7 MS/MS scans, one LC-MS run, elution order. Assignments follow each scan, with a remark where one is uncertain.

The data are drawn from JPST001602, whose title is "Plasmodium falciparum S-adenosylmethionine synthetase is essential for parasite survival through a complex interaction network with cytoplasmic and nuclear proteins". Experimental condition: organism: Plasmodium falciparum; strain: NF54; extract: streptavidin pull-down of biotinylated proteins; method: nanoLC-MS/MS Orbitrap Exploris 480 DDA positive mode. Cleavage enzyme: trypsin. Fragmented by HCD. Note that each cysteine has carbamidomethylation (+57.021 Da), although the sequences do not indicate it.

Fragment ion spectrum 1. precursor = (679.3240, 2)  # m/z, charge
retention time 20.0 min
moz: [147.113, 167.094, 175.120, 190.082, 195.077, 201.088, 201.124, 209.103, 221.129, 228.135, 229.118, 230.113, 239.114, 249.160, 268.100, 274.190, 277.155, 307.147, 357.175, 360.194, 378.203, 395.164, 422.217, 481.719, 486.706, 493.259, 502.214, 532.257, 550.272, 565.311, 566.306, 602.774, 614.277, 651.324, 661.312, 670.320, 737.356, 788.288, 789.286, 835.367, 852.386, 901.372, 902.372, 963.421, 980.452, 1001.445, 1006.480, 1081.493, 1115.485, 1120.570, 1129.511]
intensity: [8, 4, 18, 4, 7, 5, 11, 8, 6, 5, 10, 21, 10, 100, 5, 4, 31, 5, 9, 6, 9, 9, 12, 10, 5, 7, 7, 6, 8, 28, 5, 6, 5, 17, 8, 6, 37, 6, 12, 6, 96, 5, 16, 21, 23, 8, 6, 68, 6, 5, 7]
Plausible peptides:
1. YITQN[Deamidated]GDYQVR: very strong
Share of listed intensity explained: 65%
Interpreted peaks: 175.120 -> y_1; 274.190 -> y_2; 565.311 -> y_4; 737.356 -> y_6; 852.386 -> y_7; 980.452 -> y_8; 1081.493 -> y_9; 277.155 -> b_2; 378.203 -> b_3; 835.367 -> y_7-NH3; 963.421 -> y_8-NH3; 481.719 -> y_8-H2O++; 360.194 -> b_3-H2O; 249.160 -> a_2; 670.320 -> precursor-H2O++; 228.135 -> internal QV; 230.113 -> internal TQ

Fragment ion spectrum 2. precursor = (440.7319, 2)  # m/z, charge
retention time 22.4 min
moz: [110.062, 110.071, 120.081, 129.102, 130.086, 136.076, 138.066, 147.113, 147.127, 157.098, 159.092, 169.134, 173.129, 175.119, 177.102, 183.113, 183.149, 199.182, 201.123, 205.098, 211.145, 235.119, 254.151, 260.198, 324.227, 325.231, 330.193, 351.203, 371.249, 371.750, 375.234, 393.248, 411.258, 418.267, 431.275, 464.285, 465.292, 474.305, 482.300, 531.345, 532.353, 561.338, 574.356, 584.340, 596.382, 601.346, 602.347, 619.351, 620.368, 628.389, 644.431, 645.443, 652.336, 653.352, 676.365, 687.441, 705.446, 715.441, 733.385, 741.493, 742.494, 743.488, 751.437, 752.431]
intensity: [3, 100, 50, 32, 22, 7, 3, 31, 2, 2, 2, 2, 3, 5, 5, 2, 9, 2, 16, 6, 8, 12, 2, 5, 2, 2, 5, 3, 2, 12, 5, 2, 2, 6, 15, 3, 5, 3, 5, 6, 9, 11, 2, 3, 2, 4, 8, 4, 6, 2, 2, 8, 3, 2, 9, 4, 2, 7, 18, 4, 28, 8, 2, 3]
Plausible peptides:
1. FGDSVSLR: strong
Share of listed intensity explained: 20%
Cleavage: one end was not made by the enzyme
Interpreted peaks: 175.119 -> y_1; 375.234 -> y_3; 474.305 -> y_4; 561.338 -> y_5; 676.365 -> y_6; 733.385 -> y_7; 205.098 -> b_2; 177.102 -> a_2; 120.081 -> immonium F

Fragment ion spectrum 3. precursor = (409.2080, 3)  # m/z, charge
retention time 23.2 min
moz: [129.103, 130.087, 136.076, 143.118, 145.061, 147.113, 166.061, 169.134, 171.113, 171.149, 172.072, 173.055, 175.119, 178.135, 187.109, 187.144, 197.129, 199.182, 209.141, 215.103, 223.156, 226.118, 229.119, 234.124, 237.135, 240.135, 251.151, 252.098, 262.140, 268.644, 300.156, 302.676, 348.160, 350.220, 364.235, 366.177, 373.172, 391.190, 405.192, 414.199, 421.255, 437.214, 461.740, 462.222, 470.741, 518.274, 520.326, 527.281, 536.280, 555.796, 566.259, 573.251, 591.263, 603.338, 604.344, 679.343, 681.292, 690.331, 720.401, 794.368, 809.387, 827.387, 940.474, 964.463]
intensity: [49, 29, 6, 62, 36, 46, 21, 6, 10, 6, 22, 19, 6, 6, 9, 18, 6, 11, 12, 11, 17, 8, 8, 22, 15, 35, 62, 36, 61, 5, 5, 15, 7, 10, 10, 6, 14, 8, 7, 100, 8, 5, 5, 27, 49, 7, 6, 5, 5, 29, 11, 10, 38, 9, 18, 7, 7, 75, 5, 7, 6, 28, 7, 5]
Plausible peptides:
1. N[Deamidated]GILHVEAEDK: very strong
Share of listed intensity explained: 74%
Interpreted peaks: 147.113 -> y_1; 262.140 -> y_2; 391.190 -> y_3; 462.222 -> y_4; 591.263 -> y_5; 690.331 -> y_6; 827.387 -> y_7; 414.199 -> y_7++; 940.474 -> y_8; 470.741 -> y_8++; 527.281 -> y_9++; 555.796 -> y_10++; 173.055 -> b_2; 536.280 -> b_5; 268.644 -> b_5++; 964.463 -> b_9; 129.103 -> y_1-H2O; 130.087 -> y_1-NH3; 373.172 -> y_3-H2O; 573.251 -> y_5-H2O; 809.387 -> y_7-H2O; 405.192 -> y_7-H2O++; 461.740 -> y_8-H2O++; 518.274 -> b_5-H2O; 145.061 -> a_2; 143.118 -> internal GI-CO; 171.113 -> internal GI; 209.141 -> internal HV-CO; 223.156 -> internal LH-CO; 229.119 -> internal VE; 237.135 -> internal HV; 251.151 -> internal LH; 300.156 -> internal VEA; 350.220 -> internal LHV; 364.235 -> internal ILH; 366.177 -> internal HVE; 421.255 -> internal GILH; 437.214 -> internal HVEA

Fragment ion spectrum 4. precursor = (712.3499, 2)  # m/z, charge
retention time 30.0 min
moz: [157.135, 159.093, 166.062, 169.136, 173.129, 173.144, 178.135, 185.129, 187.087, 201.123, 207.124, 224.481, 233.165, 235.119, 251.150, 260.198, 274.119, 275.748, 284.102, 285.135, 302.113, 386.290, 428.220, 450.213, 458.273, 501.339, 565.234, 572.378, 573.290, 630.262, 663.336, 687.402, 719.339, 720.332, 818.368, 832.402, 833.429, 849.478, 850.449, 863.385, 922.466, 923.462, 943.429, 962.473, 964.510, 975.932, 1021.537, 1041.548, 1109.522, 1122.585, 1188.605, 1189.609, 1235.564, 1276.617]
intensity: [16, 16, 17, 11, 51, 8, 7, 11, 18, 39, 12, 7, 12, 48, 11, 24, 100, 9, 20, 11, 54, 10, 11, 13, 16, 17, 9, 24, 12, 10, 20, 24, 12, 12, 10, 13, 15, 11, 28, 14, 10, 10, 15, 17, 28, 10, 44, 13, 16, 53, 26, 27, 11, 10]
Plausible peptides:
1. DWTGNYN[Deamidated]AQLLK: moderate
2. DWTGN[Deamidated]YNAQLLK: very weak
The peaks do not settle the modification site.
Interpreted peaks under the best match: 260.198 -> y_2; 501.339 -> y_4; 572.378 -> y_5; 687.402 -> y_6; 964.510 -> y_8; 1021.537 -> y_9; 1122.585 -> y_10; 302.113 -> b_2; 833.429 -> y_7-NH3; 284.102 -> b_2-H2O; 274.119 -> a_2; 159.093 -> immonium W

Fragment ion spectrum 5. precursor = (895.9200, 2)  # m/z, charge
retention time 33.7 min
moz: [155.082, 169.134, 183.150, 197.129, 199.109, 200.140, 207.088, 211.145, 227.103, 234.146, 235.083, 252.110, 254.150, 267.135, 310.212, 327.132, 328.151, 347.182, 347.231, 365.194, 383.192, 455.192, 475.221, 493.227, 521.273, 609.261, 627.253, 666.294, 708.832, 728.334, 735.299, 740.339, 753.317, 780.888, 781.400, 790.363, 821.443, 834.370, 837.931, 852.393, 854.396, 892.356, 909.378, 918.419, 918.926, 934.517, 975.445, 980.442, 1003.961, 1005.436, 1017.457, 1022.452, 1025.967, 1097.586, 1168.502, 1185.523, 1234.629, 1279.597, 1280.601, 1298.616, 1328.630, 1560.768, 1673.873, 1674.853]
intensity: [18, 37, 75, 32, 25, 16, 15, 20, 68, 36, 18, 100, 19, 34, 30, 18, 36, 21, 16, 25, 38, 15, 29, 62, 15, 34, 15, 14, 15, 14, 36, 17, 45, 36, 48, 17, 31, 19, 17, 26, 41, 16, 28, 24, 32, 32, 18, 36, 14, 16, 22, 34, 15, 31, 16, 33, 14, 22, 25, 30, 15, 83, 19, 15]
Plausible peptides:
1. QEHQEEQIYLPETF: moderate
Interpreted peaks: 267.135 -> y_2; 493.227 -> y_4; 909.378 -> b_7; 455.192 -> b_7++; 1022.452 -> b_8; 1185.523 -> b_9; 1298.616 -> b_10; 475.221 -> y_4-H2O; 892.356 -> b_7-NH3; 1005.436 -> b_8-NH3; 1168.502 -> b_9-NH3; 1280.601 -> b_10-H2O

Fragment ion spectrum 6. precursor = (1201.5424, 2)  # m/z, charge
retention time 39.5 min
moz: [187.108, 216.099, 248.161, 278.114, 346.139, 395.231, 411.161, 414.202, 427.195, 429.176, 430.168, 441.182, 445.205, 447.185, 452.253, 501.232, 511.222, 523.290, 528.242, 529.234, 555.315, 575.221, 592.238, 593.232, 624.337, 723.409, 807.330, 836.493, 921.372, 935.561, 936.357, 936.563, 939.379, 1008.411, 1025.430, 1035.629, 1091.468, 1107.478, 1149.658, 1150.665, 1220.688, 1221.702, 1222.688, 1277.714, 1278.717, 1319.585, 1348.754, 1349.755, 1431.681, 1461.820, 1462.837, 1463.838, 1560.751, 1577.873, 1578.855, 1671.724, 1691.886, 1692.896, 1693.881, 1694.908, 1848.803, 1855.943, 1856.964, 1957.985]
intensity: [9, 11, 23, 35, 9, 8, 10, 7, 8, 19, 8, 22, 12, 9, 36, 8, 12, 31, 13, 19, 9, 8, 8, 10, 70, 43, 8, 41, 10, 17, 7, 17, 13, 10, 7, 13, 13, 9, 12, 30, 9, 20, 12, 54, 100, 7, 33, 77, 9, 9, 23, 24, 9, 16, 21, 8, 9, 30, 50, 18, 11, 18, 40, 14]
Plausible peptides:
1. YNYICQELNLNFDEEYFK: weak
Interpreted peaks: 1091.468 -> y_8; 1431.681 -> y_11; 1560.751 -> y_12; 1848.803 -> y_14; 278.114 -> b_2; 441.182 -> b_3; 1671.724 -> y_13-NH3

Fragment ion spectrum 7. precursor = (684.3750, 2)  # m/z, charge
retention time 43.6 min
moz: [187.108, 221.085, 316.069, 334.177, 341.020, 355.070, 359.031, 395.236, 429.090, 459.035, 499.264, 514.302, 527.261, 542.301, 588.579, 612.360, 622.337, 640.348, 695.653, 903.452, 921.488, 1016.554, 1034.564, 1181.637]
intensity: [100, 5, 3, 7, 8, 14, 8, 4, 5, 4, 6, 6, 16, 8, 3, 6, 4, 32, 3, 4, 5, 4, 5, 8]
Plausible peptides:
1. EFLHLPPSIFPA: strong
Share of listed intensity explained: 72%
Cleavage: one end was not made by the enzyme
Interpreted peaks: 187.108 -> y_2; 334.177 -> y_3; 527.261 -> b_4; 640.348 -> b_5; 921.488 -> b_8; 1034.564 -> b_9; 1181.637 -> b_10; 622.337 -> b_5-H2O; 1016.554 -> b_9-H2O; 499.264 -> a_4; 542.301 -> internal PPSIF